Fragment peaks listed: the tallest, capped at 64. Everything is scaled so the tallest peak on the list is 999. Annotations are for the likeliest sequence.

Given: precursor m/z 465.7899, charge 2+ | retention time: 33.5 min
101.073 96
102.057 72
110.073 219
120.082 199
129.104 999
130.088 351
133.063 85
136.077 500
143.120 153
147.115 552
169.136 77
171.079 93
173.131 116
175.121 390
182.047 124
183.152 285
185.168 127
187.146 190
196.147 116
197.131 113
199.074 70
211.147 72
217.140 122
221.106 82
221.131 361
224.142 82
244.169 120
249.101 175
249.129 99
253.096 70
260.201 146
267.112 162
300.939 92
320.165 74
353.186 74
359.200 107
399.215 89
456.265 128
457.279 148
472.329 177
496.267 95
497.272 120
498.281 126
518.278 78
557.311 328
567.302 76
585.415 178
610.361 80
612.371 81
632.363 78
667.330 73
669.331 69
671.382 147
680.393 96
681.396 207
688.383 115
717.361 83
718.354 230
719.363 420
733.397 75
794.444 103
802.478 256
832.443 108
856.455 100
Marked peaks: [(129.104, "y1-H2O"), (130.088, "y1-NH3"), (147.115, "y1"), (260.201, "y2"), (457.279, "precursor-NH3²⁺"), (671.382, "b7"), (802.478, "y8")]
Match: KGLTN(+0.98)GVIK - fairly confident
Modified residues: deamidation on N5
Formula: C41H75N11O13
Calculated monoisotopic mass: 929.5546 Da
Intensity explained: 24%
Bond coverage: 3 of 8
Order not shown by the fragments: G2-V7

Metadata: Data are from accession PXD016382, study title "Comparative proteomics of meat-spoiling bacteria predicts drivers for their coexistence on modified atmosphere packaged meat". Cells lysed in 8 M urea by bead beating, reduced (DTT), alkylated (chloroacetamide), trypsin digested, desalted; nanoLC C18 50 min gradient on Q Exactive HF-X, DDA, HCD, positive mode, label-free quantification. Sample details: material: bacterial cells; medium: meat simulation medium; time: exponential growth phase. Enzymatic digestion was performed using trypsin. Recorded with HCD fragmentation (instrument: Q Exactive HF-X).